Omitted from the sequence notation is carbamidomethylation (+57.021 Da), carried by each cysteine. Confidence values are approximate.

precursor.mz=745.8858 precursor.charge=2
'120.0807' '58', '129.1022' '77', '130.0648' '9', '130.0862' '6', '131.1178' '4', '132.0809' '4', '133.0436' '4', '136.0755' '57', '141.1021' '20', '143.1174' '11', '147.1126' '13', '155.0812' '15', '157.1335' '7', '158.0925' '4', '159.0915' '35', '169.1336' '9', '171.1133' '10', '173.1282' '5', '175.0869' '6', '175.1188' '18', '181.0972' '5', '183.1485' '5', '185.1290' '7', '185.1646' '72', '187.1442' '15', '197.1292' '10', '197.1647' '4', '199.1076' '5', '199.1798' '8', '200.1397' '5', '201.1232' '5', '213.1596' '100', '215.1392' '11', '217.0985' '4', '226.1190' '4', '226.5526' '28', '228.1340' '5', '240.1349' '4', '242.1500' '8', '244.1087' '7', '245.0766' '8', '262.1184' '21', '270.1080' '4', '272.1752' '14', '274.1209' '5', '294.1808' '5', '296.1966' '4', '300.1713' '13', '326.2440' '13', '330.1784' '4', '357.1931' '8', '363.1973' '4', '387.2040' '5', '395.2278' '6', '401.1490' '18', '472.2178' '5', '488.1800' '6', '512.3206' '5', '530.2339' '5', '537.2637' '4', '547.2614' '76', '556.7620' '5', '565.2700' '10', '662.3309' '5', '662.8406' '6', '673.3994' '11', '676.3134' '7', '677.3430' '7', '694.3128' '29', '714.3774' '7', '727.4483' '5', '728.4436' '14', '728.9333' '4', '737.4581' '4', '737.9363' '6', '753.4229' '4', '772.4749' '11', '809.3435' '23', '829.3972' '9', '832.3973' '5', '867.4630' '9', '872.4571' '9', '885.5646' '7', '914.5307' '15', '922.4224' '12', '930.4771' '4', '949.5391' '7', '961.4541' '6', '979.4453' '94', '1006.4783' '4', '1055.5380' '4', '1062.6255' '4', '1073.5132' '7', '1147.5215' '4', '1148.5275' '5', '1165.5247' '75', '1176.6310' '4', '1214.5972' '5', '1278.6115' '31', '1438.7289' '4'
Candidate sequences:
#1 VIIWGIDEW[+15.9949]STR (90%)
PTMs: oxidation on W9
Chemical formula: C69H103N17O20
Calculated monoisotopic mass: 1489.7565 Da
Explained intensity: 49%
Backbone bonds with an ion: 9 of 11
Source protein: ABC-type dipeptide transport system, periplasmic component (Ferpe_0761, H9UBI5)
Order taken from the database: V1-I2, S10-T11
Matched peaks: int GI-CO 143.1174, y1-NH3 158.0925, imm W 159.0915, int GI 171.1133, y1 175.1188, a2 185.1646, b2 213.1596, int WG 244.1087, int DE 245.0766, int IW-CO 272.1752, int IW 300.1713, b3 326.2440, int IWG 357.1931, y3 363.1973, int WGID 472.2178, b4 512.3206, y4-H2O 547.2614, y4 565.2700, y5 694.3128, y6 809.3435, y7 922.4224, y8 979.4453, y9-H2O 1147.5215, y9-H2O isotope 1148.5275, y9 1165.5247, y10 1278.6115

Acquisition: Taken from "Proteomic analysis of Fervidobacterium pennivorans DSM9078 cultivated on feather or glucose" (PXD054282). Sample organism: Fervidobacterium pennivorans DSM 9078. The sample: strain: DSM 9078; genome: CP003260. The digesting enzyme was trypsin. Instrument for these spectra: Orbitrap Exploris 480.